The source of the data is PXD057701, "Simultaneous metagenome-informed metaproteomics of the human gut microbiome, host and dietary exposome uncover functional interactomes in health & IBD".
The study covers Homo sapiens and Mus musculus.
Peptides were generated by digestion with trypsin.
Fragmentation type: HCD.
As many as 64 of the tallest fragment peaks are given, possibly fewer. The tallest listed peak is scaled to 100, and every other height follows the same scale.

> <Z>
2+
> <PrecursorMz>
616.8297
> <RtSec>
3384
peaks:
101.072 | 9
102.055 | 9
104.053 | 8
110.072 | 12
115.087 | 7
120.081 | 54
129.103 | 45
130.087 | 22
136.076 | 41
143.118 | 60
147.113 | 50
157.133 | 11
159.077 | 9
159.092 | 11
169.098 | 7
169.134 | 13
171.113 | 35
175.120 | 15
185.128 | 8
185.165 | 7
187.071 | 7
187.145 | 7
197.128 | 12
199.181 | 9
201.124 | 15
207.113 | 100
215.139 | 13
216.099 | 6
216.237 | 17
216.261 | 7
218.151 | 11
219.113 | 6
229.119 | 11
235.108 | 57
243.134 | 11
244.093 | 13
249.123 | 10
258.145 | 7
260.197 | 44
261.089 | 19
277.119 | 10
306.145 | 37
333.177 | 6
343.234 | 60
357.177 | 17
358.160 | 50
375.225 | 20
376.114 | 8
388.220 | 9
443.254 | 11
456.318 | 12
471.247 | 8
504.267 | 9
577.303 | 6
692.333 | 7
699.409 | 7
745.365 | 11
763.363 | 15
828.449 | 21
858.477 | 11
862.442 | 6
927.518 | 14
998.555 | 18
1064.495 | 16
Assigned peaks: y(1) (147.113), y(3) (343.234), y(4) (456.318), y(6) (699.409), y(7) (828.449), y(8) (927.518), y(9) (998.555), b(2) (235.108), b(3) (306.145), y(1)-H2O (129.103), y(1)-NH3 (130.087), a(2) (207.113), int(VEQ) (357.177), Imm-Q (101.072), Imm-E (102.055), Imm-F (120.081)
Possible peptides:
1. SFAVEQDIPVK	almost certain
PTMs: none
Elemental formula: C56H89N13O18
Bond coverage: 7 of 10
Source protein: Pregnancy zone protein (Pzp, Q61838)
Protein's organism: Mus musculus
Precursor neutral mass: 1231.645 Da
Specificity: one end was not made by the enzyme
Order not fixed by the main ion series: S1-F2, Q6-D7, P9-V10